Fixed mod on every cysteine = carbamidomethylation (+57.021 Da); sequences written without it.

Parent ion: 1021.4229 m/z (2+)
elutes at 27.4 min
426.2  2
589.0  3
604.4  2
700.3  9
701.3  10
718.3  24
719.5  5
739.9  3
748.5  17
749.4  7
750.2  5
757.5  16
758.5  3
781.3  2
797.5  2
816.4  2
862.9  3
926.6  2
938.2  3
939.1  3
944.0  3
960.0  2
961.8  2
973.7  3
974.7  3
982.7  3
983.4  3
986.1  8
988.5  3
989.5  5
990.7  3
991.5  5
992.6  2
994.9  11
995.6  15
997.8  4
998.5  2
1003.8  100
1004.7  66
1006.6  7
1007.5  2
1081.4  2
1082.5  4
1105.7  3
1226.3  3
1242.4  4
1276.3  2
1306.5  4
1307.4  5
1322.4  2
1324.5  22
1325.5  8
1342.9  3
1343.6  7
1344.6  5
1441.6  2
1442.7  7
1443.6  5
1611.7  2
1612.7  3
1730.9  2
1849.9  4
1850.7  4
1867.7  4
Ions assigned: 426.2 y3 +NHR; 718.3 y5 +EY; 938.2 b7; 1324.5 b11; 1867.7 b15; 700.3 y5-H2O; 701.3 y5-NH3; 816.4 y6-NH3; 1343.6 y11-H2O; 1611.7 y13-NH3; 991.5 b8-H2O; 1306.5 b11-H2O; 1307.4 b11-NH3; 781.3 a6; 992.6 b8-H2O isotope; 1325.5 b11 isotope
Sequences that fit:
1) WLNDNQEASLDEYNHR with a calcium ion in place of two protons (+37.947 Da) (unlocalised) (prob. 40%)

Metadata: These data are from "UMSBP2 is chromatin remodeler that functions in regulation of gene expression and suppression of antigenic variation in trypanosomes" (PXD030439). Taxon: Trypanosoma brucei. Cell lysate passed over TbUMSBP2 affinity column; high-salt eluates separated by SDS-PAGE, bands excised and trypsin-digested; peptides analysed by LC-MS/MS on LTQ Orbitrap. Recorded for this sample: material: cell lysate; treatment: affinity pull-down with TbUMSBP2 bait; extract: high-salt eluate, SDS-PAGE gel band, tryptic digest. Protein digestion was performed with trypsin. Data were collected with CID fragmentation on LTQ Orbitrap. Fragment m/z values are accurate only to about 0.5.